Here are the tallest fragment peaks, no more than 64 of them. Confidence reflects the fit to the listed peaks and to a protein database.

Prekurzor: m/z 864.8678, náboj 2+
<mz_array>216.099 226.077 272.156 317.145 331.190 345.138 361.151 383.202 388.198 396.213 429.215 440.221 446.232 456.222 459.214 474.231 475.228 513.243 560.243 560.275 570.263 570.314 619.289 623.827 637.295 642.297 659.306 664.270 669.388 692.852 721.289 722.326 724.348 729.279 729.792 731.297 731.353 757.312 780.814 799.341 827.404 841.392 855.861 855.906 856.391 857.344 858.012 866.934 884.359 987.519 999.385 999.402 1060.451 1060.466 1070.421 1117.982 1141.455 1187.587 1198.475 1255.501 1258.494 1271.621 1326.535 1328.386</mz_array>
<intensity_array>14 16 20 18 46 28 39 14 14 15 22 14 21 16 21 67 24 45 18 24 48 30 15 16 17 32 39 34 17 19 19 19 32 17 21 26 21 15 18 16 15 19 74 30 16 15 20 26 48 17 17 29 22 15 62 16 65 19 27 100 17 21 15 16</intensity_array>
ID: LGTMAGGAADC[Carbamidomethyl]SFWER
Match confidence: 0.99
Other possibilities: -
Modifications: carbamidomethylation on C11; Share of listed intensity explained: 42%; Bonds covered: 9 of 15; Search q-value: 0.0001; Precursor neutral mass: 1727.721 Da; Stretches of unproven order: L1-T3, C11-S12, F13-R16
Peaks accounted for: 637.295: y4, 884.359: y6 +C[Carbamidomethyl]S, 999.385: y7 +D, 1070.421: y8 +A, 1141.455: y9 +A, 1198.475: y10 +G, 1255.501: y11 +G, 1326.535: y12 +A, 272.156: b3 +LGT, 474.231: b5 +MA, 659.306: b8 +GGA, 619.289: y4-H2O, 456.222: b5-H2O, 513.243: b6-H2O, 570.263: b7-H2O, 855.861: precursor-H2O^2, 361.151: int(GTMA)

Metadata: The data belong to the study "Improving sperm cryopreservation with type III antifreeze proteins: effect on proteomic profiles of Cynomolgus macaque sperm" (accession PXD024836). Recorded for this sample: organism: Macaca fascicularis; material: sperm. Digestion enzyme: trypsin. MS instrument: timsTOF Pro.